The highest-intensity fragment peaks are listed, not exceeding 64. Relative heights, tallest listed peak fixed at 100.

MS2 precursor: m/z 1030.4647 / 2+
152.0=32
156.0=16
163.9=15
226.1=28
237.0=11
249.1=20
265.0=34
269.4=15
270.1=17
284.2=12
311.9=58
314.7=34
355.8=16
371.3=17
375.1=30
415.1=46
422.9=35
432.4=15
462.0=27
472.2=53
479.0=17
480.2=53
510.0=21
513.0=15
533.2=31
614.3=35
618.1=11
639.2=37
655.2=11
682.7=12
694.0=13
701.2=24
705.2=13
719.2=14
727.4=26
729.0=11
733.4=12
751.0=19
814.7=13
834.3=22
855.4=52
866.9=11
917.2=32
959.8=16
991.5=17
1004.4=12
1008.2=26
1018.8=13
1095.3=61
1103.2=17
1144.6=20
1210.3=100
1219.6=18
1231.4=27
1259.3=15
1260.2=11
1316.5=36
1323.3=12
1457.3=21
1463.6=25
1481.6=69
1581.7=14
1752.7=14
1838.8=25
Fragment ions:
y(9): 1008.2
y(10) +S: 1095.3
y(11) +D: 1210.3
y(12) +L: 1323.3
y(14) +TG: 1481.6
y(16)++ +SV: 834.3
b(2) +YT: 265.0
b(5) +GAS: 480.2
y(4)-NH3: 415.1
b(4)-H2O: 375.1
b(5)-H2O: 462.0
b(8)-H2O: 719.2
a(2): 237.0
Proposed peptides: {"YTGASVTGLDSSQDM[Oxidation]VDAAR": 0.90}
Mods: oxidation on M15; Formula: C83H134N24O35S; Calculated monoisotopic mass: 2058.9164 Da; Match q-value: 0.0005; Species: Cupriavidus necator; Stretches of unproven order: Y1-T2, G3-A4, T7-G8, S12-R20

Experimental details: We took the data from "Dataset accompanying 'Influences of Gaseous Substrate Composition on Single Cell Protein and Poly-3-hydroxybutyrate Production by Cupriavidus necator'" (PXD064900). This one is from Cupriavidus necator H16. Cell lysis and trypsin digestion by pressure cycling; nanoLC 240 min on Ultimate 3000 with Orbitrap Fusion Lumos, data-dependent OT-IT acquisition; label-free quantification in Proteome Discoverer. Sample details: strain: H16 (ATCC 17699); material: cell pellet; medium: defined minimal medium DSM 55 modified. The sample was digested using trypsin. The measurements were made on Orbitrap Fusion Lumos. Fragment masses are of low resolution, good to about 0.5 m/z.